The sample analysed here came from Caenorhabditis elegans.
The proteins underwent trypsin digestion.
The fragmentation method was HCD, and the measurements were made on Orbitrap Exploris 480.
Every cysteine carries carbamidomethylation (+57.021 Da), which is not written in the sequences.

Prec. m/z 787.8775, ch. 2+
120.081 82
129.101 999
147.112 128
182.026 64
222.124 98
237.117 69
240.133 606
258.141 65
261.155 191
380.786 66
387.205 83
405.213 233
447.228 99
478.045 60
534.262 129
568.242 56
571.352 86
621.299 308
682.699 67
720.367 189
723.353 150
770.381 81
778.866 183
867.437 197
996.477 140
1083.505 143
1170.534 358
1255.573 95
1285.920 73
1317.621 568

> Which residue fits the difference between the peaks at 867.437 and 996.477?
The gap comes to 129.040. The residue that fits is glutamate (E), residue mass 129.043.

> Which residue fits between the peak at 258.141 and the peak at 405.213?
Subtraction gives 147.072, which matches the residue mass of phenylalanine (F) (147.068).

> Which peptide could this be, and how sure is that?
EKFSSEFVSSWNK
Certainty: 99%

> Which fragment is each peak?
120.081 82 imm(F)
129.101 999 y1-H2O
147.112 128 y1
182.026 64 ?
222.124 98 ?
237.117 69 ?
240.133 606 b2-H2O
258.141 65 b2
261.155 191 y2
380.786 66 ?
387.205 83 b3-H2O
405.213 233 b3
447.228 99 y3
478.045 60 ?
534.262 129 y4
568.242 56 ?
571.352 86 ?
621.299 308 y5
682.699 67 ?
720.367 189 y6
723.353 150 y12++
770.381 81 ?
778.866 183 p-H2O++
867.437 197 y7
996.477 140 y8
1083.505 143 y9
1170.534 358 y10
1255.573 95 ?
1285.920 73 ?
1317.621 568 y11

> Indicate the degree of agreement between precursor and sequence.
-0.5 ppm, based on a calculated m/z of 787.8779.

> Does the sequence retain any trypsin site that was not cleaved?
The count is 1, after K2.